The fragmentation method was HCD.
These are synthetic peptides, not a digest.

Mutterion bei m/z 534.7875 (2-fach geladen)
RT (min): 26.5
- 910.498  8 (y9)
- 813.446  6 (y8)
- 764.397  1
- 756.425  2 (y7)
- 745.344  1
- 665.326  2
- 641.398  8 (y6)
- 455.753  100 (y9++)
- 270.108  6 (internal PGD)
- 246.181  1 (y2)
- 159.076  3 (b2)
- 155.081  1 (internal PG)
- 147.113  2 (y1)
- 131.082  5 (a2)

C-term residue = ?
That is lysine (K).

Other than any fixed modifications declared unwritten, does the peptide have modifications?
Negative.

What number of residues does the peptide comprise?
The peptide has 11 residues.

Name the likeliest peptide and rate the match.
SAPGDPNALVK 99%

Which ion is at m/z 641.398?
That peak, m/z 641.398, is y6: the last 6 residues (PNALVK), charge 1+.

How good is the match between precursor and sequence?
Error in ppm: -0.6 (calculated m/z 534.7878).

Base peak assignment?
The peak at m/z 455.753 is the ion y9++, which here means the last 9 residues (PGDPNALVK), charge 2+.